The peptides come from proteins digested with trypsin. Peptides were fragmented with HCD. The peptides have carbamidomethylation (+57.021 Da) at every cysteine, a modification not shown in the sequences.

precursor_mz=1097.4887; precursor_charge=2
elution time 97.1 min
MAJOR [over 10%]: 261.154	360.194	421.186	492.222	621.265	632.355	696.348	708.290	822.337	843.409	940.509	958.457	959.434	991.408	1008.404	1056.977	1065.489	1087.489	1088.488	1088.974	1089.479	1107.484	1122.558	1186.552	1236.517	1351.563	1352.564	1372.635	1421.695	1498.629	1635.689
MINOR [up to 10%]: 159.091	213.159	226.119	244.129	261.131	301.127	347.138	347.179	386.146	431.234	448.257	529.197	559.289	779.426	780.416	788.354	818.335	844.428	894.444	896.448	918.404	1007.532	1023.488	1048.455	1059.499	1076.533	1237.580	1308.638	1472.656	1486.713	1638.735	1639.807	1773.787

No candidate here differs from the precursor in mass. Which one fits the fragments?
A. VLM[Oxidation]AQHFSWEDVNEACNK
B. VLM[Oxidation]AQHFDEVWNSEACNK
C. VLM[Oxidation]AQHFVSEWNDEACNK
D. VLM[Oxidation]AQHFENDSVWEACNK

Candidate B: VLM[Oxidation]AQHFDEVWNSEACNK.

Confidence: 0.99
Ion assignments: 261.15 is y(2), 421.19 is y(3), 492.22 is y(4), 621.27 is y(5), 708.29 is y(6), 822.34 is y(7), 1008.40 is y(8), 1107.48 is y(9), 1236.52 is y(10), 1351.56 is y(11), 1498.63 is y(12), 1635.69 is y(13), 818.34 is y(13)^2, 991.41 is y(16)^2, 213.16 is b(2), 360.19 is b(3), 431.23 is b(4), 559.29 is b(5), 696.35 is b(6), 843.41 is b(7), 958.46 is b(8), 1087.49 is b(9), 1186.55 is b(10), 1372.64 is b(11), 1773.79 is b(15), 244.13 is y(2)-NH3, 1089.48 is y(9)-H2O, 894.44 is b(8)-CH4SO, 1023.49 is b(9)-CH4SO, 1122.56 is b(10)-CH4SO, 1308.64 is b(11)-CH4SO, 1065.49 is p-CH4SO^2, 1088.49 is p-H2O^2, 1088.97 is p-NH3^2, 301.13 is WN internal, 347.14 is M[Oxidation]AQ internal, 159.09 is W immonium, 1352.56 is y(11) isotope